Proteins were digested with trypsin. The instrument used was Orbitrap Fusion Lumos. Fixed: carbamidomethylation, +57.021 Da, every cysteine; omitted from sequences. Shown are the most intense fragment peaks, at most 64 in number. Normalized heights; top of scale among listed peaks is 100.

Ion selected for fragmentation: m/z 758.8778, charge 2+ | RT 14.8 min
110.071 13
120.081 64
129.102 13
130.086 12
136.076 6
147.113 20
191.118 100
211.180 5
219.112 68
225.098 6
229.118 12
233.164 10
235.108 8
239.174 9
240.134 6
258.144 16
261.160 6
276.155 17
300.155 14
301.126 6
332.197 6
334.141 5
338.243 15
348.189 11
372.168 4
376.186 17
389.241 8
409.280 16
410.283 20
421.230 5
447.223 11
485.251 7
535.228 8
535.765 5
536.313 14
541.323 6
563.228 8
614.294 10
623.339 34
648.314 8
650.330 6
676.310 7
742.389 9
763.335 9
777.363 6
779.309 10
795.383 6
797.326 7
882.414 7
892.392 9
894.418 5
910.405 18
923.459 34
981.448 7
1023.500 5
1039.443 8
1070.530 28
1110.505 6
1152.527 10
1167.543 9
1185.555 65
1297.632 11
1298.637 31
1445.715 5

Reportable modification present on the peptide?
None to report.

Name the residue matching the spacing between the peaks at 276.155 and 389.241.
The match is leucine or isoleucine (L/I): gap 113.086, residue mass 113.084.

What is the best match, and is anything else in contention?
- AFLDFYHSFLEK	0.99

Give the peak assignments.
110.071 immonium H, 120.081 immonium F, 129.102 y1-H2O, 130.086 y1-NH3, 136.076 immonium Y, 147.113 y1, 191.118 a2, 219.112 b2, 225.098 int HS, 229.118 int LD, 233.164 int FL-CO, 235.108 int SF, 258.144 y2-H2O, 261.160 int FL, 276.155 y2, 332.197 b3, 348.189 int SFL, 372.168 int HSF, 376.186 int FLD, 389.241 y3, 447.223 b4, 485.251 int HSFL, 535.228 int FYHS, 535.765 y8²⁺, 536.313 y4, 563.228 int DFYH, 623.339 y5, 742.389 y6-H2O, 894.418 b7, 923.459 y7, 981.448 b8, 1070.530 y8, 1110.505 b9-H2O, 1167.543 y9-H2O, 1185.555 y9, 1298.637 y10, 1445.715 y11